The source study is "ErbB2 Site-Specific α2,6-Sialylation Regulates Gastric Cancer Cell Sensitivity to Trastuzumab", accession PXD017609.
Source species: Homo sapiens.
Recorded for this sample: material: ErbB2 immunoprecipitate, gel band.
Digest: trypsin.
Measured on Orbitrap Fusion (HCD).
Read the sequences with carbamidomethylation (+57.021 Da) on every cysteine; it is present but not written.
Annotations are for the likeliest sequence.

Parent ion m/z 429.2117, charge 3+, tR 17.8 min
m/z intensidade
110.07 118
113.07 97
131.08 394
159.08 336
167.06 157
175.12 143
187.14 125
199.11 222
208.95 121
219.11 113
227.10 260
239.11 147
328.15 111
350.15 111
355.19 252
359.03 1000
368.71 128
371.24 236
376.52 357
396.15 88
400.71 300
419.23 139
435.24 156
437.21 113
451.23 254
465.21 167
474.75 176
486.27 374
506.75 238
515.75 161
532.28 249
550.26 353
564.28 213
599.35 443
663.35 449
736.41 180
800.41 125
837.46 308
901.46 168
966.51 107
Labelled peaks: 110.07 (imm. H), 131.08 (a2), 159.08 (b2), 175.12 (y1), 328.15 (internal PET), 368.71 (y6-CH4SO++), 371.24 (y3-CH4SO), 376.52 (y9+++), 400.71 (y6++), 419.23 (y7-CH4SO++), 435.24 (y3), 451.23 (y7++), 465.21 (internal PETH), 486.27 (y4-CH4SO), 506.75 (y8-H2O++), 515.75 (y8++), 532.28 (y9-CH4SO++), 550.26 (y4), 564.28 (y9++), 599.35 (y5-CH4SO), 663.35 (y5), 736.41 (y6-CH4SO), 800.41 (y6), 837.46 (y7-CH4SO), 901.46 (y7)
Candidate: ASPETHLDM(+15.99)LR (0.99)
Formula: C53H88N16O19S
Monoisotopic mass: 1284.6132 Da
Intensity explained: 66%
From protein: Receptor tyrosine-protein kinase erbB-2 (ERBB2, P04626)
Species: Homo sapiens
Observed mass: 1284.613 Da